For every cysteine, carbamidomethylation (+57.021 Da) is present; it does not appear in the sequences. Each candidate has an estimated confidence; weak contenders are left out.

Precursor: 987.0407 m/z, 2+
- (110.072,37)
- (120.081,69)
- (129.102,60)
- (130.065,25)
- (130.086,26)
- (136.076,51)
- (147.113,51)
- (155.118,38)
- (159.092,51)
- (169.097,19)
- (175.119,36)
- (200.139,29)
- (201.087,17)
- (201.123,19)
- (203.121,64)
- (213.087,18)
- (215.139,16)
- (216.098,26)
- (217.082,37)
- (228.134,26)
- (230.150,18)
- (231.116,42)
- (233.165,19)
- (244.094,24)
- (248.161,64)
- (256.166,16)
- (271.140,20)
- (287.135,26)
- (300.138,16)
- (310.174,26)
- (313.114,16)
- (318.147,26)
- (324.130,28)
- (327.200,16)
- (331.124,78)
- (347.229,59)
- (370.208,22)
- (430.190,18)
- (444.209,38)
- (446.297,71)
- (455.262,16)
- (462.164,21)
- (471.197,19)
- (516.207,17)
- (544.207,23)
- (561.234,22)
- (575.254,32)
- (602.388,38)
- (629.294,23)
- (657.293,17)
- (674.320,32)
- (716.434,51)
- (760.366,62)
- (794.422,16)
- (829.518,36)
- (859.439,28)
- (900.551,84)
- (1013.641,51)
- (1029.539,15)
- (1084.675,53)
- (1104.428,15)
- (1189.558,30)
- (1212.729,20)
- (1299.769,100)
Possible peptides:
1) VMSENISQAIALNGVVVTK [secure]
Mods: none
Elemental formula: C85H149N23O28S
Calculated monoisotopic mass: 1972.0663 Da
Explained intensity: 65%
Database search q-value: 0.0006
Residues whose order the peaks leave open: V1-M2, E4-N5, G14-V15
Peak labels: y(13) (1299.77); y(9) (900.55); int(SEN) (331.12); y(4) (446.30); y(2) (248.16); a(2) (203.12); y(1)-18 (129.10); y(3) (347.23); y(11) (1084.68); y(1) (147.11); y(10) (1013.64); y(7) (716.43); b(2) (231.12); y(6) (602.39); int(SENI) (444.21); int(SE) (217.08); y(8) (829.52); b(6) (674.32); int(NI-28) (200.14); int(NI) (228.13); int(SQA) (287.14); y(1)-17 (130.09); b(3) (318.15); int(SQ) (216.10); int(EN) (244.09); b(5)-17 (544.21); b(5) (561.23); int(NGVV) (370.21); int(MSEN) (462.16); int(NGV) (271.14); y(12) (1212.73); int(IS) (201.12); y(2)-18 (230.15); b(6)-17 (657.29); int(AIA) (256.17); int(SEN-18) (313.11); b(3)-18 (300.14)

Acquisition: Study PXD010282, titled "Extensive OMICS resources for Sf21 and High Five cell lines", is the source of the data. The study covers Spodoptera frugiperda and Trichoplusia ni. The sample: strain: Sf21; material: cells; extract: tryptic peptides, high pH reversed-phase prefractionated; method: MaxQuant Andromeda peak list, HCD FTMS. Digestion: trypsin. Processing: isotope clusters collapsed and converted to charge 1; other peaks left as measured.